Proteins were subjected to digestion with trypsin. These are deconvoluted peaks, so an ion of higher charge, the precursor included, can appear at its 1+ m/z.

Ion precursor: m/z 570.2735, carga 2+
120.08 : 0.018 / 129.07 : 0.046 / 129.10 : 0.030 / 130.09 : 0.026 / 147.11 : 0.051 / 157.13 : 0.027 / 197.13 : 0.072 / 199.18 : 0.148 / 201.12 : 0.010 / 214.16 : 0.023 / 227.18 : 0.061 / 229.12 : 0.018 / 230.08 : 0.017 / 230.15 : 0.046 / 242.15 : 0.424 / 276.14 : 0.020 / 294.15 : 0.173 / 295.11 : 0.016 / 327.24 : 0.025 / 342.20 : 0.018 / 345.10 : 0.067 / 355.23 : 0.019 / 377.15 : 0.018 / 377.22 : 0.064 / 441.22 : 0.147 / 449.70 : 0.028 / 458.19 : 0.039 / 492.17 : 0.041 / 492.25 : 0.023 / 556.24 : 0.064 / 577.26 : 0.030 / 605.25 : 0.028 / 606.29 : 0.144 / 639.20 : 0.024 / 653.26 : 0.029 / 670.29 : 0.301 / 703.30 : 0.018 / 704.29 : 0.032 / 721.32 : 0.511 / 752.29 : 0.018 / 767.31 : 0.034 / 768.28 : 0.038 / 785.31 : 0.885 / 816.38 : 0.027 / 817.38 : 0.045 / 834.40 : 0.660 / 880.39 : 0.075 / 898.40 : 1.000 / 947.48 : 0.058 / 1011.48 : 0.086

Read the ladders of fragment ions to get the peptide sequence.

Taking the precursor at m/z 570.2735 with its charge of 2+, we get a neutral mass of 1138.532 Da.

Stepping through the y ions from the C-terminus, beginning from water plus a proton (19.018):
y1 147.11: +128.09 = K
y2 294.15: +147.04 = M(+15.99)
y3 441.22: +147.07 = F
y4 556.24: +115.02 = D
y5 670.29: +114.05 = N
y6 785.31: +115.02 = D
y7 898.40: +113.09 = L/I
y8 1011.48: +113.08 = L/I
End of the y ladder to MH+: 128.06 = tentatively Q, or A + G, order unknown

b series, read from the N-terminus, beginning at a proton (1.007):
b? 129.07: +128.06 = tentatively Q, or A + G, order unknown
b? 242.15: +113.08 = L/I
b? 355.23: +113.08 = L/I

Combined: [128.06 Da]LLDNDFM[Oxidation]K. These steps give only the mass of each gap. Each L may be isoleucine.

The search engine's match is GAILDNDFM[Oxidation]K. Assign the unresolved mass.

- GA: calculated 128.059, observed 128.06
The peptide's calculated mass is 1138.533 Da.

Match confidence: high
Fragment assignments: 120.08 Imm-F, 129.07 b(2), 129.10 y(1)-H2O, 130.09 y(1)-NH3, 147.11 y(1), 199.18 IL-CO internal, 201.12 LD-CO internal, 214.16 a(3), 227.18 IL internal, 229.12 LD internal, 230.08 DN internal, 230.15 y(2)-CH4SO, 242.15 b(3), 276.14 y(2)-H2O, 294.15 y(2), 295.11 FM[Oxidation] internal, 327.24 a(4), 342.20 ILD internal, 345.10 DND internal, 355.23 b(4), 377.15 NDF internal, 377.22 y(3)-CH4SO, 441.22 y(3), 449.70 y(7) 2+, 458.19 LDND internal, 492.17 DNDF internal, 492.25 y(4)-CH4SO, 556.24 y(4), 606.29 y(5)-CH4SO, 653.26 y(5)-NH3, 670.29 y(5), 721.32 y(6)-CH4SO, 767.31 y(6)-H2O, 768.28 y(6)-NH3, 785.31 y(6), 834.40 y(7)-CH4SO, 880.39 y(7)-H2O, 898.40 y(7), 947.48 y(8)-CH4SO, 1011.48 y(8)